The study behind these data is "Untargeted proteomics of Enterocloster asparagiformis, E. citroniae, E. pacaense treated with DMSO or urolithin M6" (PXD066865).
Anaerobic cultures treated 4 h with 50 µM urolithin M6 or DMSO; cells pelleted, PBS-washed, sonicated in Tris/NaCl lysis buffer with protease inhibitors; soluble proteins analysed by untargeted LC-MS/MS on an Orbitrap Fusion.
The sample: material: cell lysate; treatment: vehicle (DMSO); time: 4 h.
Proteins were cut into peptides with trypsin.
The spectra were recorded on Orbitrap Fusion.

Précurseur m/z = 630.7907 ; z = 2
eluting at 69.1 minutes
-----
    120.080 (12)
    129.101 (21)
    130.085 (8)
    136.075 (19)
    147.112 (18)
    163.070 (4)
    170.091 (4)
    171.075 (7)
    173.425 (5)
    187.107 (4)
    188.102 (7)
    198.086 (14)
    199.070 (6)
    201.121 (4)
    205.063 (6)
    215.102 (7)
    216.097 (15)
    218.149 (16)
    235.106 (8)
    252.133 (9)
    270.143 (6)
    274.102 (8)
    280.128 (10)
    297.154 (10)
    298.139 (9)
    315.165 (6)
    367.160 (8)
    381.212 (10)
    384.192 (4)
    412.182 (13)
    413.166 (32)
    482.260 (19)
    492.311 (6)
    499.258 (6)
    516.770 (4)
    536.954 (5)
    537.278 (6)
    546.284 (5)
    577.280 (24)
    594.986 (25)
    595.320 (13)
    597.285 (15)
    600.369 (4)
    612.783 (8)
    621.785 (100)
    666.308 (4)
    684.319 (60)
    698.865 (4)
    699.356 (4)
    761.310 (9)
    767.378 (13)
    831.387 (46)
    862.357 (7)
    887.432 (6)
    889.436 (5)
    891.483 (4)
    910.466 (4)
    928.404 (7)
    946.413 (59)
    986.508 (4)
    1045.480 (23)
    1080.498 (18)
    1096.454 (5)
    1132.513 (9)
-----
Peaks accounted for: Imm-F (120.080), y1-H2O (129.101), y1-NH3 (130.085), Imm-Y (136.075), y1 (147.112), internal-SV (187.107), a2 (188.102), b2-H2O (198.086), b2-NH3 (199.070), y2-NH3 (201.121), internal-VD (215.102), b2 (216.097), y2 (218.149), internal-FS (235.106), b3-H2O (297.154), b3-NH3 (298.139), b3 (315.165), y3 (381.212), b4-H2O (412.182), b4-NH3 (413.166), y4 (482.260), y5 (597.285), p-H2O++ (621.785), y6-H2O (666.308), y6 (684.319), b7-H2O (761.310), y7 (831.387), b8-H2O (862.357), y8-H2O (928.404), y8 (946.413), y9 (1045.480), b10-H2O (1096.454), y10 (1132.513)
Hits: {"QSVDFSDTYAK": 0.99}
Modified residues: none; Calculated mass: 1259.5670 Da; Share of listed intensity explained: 72%; Bonds covered: 10 of 10; Observed mass: 1259.567 Da